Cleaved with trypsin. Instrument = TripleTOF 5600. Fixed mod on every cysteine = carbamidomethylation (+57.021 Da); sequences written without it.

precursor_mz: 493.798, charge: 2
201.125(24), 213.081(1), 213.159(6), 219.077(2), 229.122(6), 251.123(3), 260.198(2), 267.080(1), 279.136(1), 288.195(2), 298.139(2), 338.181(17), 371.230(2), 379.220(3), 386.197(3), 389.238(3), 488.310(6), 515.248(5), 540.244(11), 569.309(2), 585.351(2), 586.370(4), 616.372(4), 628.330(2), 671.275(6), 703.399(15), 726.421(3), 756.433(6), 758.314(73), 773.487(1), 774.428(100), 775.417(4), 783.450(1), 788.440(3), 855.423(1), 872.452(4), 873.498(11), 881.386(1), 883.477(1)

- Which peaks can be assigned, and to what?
  y2 +LK = 260.20, y3 +E = 389.24, y4 +V = 488.31, y5 +Q = 616.37, y6 +S = 703.40, y7 +A = 774.43, y8 +V = 873.50, b2 +LV = 213.16, b4 +AS = 371.23, y7-H2O = 756.43

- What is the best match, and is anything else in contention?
  LVASQVELK - 99%

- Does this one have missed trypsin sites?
  None.

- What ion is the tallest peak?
  The ion observed at m/z 774.428 is y7. It represents the last 7 residues (ASQVELK), charge 1+.

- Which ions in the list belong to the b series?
  b2 and b4.

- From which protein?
  Dolichyl-diphosphooligosaccharide--protein glycosyltransferase subunit 2 (GSONMT00049391001, A0A060WXQ8), residues 357 to 365 (other genes whose proteins hold it: 1).